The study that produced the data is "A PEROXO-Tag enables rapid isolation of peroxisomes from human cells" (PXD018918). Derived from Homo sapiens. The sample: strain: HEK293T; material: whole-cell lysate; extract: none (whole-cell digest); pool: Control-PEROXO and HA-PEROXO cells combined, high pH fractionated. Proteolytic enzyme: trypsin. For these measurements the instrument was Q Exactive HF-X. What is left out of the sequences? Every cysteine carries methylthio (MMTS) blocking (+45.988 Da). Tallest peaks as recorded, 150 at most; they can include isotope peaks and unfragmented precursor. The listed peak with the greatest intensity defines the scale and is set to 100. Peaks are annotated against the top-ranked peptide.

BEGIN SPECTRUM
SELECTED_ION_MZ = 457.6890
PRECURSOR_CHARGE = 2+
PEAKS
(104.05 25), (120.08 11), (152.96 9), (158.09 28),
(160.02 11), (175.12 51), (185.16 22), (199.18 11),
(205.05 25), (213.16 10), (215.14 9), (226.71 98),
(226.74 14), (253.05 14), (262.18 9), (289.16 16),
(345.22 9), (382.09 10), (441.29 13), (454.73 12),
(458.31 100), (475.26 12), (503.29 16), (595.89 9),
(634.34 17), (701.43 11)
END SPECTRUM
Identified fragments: 175.12 [y1], 289.16 [y3], 503.29 [y5], 634.34 [y6], 158.09 [y1-NH3], 253.05 [a2], 104.05 [M immonium]
Peptide: MCMTLGGR - 0.95
Modified residues: only the fixed ones | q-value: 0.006 | Protein: Mitochondrial inner membrane m-AAA protease component AFG3L2 (AFG3L2, Q9Y4W6) | Protein's organism: Homo sapiens | Observed mass: 913.363 Da | Residues whose order the peaks leave open: M1-C2, T4-L5